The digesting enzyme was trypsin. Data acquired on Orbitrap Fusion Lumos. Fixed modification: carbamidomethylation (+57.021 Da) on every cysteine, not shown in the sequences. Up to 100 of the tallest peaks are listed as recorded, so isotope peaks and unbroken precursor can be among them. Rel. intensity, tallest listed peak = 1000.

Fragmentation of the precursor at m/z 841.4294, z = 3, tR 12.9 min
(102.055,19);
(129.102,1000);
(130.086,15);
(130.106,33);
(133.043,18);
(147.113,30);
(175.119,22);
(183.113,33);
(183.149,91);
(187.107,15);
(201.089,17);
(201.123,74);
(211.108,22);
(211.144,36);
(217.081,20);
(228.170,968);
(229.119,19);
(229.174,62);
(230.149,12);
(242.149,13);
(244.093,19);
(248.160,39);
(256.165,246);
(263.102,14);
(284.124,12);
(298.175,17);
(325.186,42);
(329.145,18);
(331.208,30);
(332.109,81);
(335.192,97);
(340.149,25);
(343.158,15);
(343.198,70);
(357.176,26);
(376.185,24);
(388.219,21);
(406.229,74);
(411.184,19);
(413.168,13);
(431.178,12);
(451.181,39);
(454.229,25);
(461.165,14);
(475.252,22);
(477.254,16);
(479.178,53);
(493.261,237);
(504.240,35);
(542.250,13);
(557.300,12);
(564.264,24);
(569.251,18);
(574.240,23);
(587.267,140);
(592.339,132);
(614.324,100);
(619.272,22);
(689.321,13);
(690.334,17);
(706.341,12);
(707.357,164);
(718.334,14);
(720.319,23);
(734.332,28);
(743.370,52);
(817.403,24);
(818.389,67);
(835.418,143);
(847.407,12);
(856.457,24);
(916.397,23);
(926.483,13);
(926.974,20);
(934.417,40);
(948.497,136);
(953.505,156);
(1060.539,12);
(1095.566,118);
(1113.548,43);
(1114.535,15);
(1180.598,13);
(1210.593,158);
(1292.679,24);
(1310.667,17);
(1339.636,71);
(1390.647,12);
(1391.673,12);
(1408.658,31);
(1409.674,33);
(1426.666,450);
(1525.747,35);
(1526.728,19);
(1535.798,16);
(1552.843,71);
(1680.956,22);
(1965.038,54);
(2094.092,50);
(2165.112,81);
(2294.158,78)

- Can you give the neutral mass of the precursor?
  2521.266 Da = 3 × (m/z − 1.00728).

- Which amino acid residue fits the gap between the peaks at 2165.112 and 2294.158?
  Between the peaks lies a gap of 129.046, matching glutamate (E), for which the residue mass is 129.043.

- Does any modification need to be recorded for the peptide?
  No.

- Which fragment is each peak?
  y_9 at 953.505, parent-18^3 at 835.418, y_6 at 614.324, y_19 at 2165.112, y_20 at 2294.158, a_2 at 201.123, y_17 at 1965.038, y_7 at 743.370, y_18 at 2094.092, y_10 at 1113.548, y_3 at 331.208, b_3-18 at 340.149, y_8 at 856.457, b_11-18 at 1292.679, b_2-18 at 211.108, y_1 at 175.119, b_2 at 229.119, b_4-18 at 411.184, a_1 at 102.055, immonium C(cam) at 133.043, b_11 at 1310.667, y_14 at 1535.798, y_9^2 at 477.254, y_16^2 at 926.483, y_5 at 557.300

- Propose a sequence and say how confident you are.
  EVEAELCRPLLVCPLEGPEGVR
Estimated confidence: very strong

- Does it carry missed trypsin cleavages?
  Missed sites: 0.

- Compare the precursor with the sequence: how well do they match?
  A theoretical m/z of 841.4296 puts the error at -0.2 ppm.